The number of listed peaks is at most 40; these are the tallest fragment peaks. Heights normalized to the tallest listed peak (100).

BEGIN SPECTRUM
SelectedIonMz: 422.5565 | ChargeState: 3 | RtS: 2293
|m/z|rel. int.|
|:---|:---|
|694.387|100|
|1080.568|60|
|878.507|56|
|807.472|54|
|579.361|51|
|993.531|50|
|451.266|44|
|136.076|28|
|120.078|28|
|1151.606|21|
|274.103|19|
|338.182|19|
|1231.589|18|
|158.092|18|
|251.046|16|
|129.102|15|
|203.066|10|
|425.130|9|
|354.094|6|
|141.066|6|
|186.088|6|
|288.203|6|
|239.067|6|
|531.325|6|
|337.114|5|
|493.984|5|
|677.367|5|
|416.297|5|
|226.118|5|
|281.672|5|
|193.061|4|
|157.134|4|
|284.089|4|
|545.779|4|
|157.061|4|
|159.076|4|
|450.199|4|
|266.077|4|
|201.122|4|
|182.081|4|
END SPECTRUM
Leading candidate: NASDALDKIRY (99%)
Modified residues: none; Share of listed intensity explained: 77%; Residues the ladder does not order: none
Annotation: {"182.081": "y1 +Y", "338.182": "y2 +R", "451.266": "y3 +I", "579.361": "y4 +K", "694.387": "y5 +D", "807.472": "y6 +L", "878.507": "y7 +A", "993.531": "y8 +D", "1080.568": "y9 +S", "1151.606": "y10 +A", "186.088": "b2 +NA", "281.672": "y4-NH3++", "677.367": "y5-NH3", "158.092": "a2", "141.066": "internal AS-H2O", "159.076": "internal AS", "203.066": "internal SD", "274.103": "internal ASD", "136.076": "immonium Y"}

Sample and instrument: Species of origin: Homo sapiens. Recorded for this sample: strain: C1R.B*35:01; material: B-lymphoblastoid cells; genotype: transfected with HLA-B*35:01; treatment: uninfected; extract: HLA class I peptides immunopurified with W6/32 antibody; fraction: pool 7. Proteolytic digestion was not part of the sample preparation. Instrument | Q Exactive.